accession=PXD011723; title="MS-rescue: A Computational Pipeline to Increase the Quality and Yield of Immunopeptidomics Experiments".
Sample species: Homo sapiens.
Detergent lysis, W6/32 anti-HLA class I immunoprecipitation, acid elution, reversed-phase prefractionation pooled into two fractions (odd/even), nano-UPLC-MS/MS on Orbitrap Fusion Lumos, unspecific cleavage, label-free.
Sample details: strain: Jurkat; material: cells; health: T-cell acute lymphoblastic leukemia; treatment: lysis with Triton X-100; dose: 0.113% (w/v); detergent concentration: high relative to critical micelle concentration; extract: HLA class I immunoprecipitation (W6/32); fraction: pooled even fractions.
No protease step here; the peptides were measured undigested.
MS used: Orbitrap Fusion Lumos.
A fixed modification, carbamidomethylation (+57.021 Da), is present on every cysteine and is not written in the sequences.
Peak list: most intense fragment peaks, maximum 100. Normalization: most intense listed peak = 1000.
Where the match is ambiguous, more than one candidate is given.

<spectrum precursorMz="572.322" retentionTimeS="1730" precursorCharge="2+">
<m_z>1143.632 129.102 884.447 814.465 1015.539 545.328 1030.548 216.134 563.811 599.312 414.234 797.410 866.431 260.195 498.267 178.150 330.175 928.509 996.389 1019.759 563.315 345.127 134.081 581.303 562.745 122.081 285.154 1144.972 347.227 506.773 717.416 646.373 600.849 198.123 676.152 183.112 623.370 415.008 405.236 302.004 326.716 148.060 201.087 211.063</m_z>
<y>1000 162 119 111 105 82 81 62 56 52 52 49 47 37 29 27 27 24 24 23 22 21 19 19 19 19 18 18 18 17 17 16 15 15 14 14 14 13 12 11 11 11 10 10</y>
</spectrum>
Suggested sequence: KSNPATPTSKL
Probability: 0.99
Other contenders: nothing close
Calculated mass: 1142.6295 Da | Bonds covered: 9 of 10 | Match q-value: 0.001 | Organism: Homo sapiens | Neutral mass: 1142.629 Da
Assigned peaks:
mz,ion
198.12,b2-H2O
216.13,b2
260.20,y2
330.18,b3
347.23,y3
414.23,internal PTSK
498.27,b5
506.77,b10^2
545.33,y5
563.32,prec-H2O^2
563.81,prec-NH3^2
581.30,b6-H2O
599.31,b6
646.37,y6
717.42,y7
797.41,b8
814.47,y8
866.43,b9-H2O
884.45,b9
928.51,y9
1015.54,y10
1143.63,prec